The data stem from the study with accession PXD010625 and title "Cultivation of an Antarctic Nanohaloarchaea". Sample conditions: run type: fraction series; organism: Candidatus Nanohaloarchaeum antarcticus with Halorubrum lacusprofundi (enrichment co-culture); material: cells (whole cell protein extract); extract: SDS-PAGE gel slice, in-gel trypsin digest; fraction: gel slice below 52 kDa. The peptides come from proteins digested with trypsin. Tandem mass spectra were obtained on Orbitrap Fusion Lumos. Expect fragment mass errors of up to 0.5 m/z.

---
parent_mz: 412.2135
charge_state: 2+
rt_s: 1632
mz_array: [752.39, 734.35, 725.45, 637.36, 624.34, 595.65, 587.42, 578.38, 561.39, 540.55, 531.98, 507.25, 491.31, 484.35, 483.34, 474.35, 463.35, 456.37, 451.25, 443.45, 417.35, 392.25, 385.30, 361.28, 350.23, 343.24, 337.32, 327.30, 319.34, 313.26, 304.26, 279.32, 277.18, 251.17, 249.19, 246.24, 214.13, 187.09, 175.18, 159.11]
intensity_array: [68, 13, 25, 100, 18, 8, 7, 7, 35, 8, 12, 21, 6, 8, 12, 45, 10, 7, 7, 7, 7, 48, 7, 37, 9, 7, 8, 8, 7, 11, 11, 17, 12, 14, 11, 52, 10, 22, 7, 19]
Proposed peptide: ADYLDVK [confident]
Elemental formula: C37H58N8O13
Monoisotopic mass: 822.4123 Da
Intensity explained: 54%
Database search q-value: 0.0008
Neutral mass: 822.412 Da
What each peak is:
- y5, 637.36
- y6, 752.39
- y2, 246.24
- y4, 474.35
- y3, 361.28
- b2, 187.09
- a2, 159.11
- y6-H2O, 734.35
- b4, 463.35
- b3, 350.23
- y3-H2O, 343.24
- y5^2, 319.34
- b5, 578.38
- y4-H2O, 456.37